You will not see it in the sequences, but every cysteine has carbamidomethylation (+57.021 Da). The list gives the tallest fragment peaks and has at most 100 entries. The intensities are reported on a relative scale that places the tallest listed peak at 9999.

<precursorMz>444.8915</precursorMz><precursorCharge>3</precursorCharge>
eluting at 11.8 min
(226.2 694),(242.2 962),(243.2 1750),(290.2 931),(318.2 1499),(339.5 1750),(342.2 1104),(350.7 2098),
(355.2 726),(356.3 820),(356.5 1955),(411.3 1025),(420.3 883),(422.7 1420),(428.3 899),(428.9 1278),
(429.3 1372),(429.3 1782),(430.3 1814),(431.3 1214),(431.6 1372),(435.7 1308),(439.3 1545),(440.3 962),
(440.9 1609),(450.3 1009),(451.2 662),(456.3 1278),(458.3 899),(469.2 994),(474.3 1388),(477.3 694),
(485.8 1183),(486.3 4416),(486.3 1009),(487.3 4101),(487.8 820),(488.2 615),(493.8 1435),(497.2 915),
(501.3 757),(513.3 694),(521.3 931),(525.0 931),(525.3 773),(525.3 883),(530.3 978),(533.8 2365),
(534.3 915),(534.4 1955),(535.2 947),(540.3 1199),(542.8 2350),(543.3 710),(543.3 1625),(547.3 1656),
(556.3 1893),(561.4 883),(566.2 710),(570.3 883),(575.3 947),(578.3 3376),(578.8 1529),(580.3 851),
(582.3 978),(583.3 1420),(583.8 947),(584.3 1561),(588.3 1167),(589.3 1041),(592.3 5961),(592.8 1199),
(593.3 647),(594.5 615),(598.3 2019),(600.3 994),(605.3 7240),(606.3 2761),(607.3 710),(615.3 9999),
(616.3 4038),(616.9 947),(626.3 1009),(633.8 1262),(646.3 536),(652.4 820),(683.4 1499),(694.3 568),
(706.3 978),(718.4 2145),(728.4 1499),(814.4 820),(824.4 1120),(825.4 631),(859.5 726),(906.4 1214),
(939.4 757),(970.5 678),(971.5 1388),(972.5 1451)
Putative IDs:
#1 KNQDEINKNVM [secure, 99%]
PTMs: none
Formula: C54H93N17O20S
Theoretical neutral mass: 1331.6503 Da
Mass error: +1.7 ppm
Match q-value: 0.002
Precursor neutral mass: 1331.653 Da
Specificity: one end was not made by the enzyme
Labelled peaks: b2-NH3+ at 226.2 | b2+ at 243.2 | b4-NH3+ at 469.2 | y4-NH3+ at 474.3 | b8++ at 485.8 | b4+ at 486.3 | b9++ at 542.8 | b10++ at 592.3 | y5+ at 605.3 | y5+ 13C at 606.3 | b5+ at 615.3 | b5+ 13C at 616.3 | y6+ at 718.4 | b6+ at 728.4 | b8+ at 970.5

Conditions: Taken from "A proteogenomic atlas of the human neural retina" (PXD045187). Sample: Homo sapiens. Sample conditions: material: neural retina; clinical group: healthy (no visual impairment). The protease here was chymotrypsin. The experiment used timsTOF Pro 2 as its mass spectrometer. Fragment tolerance: 0.5 m/z.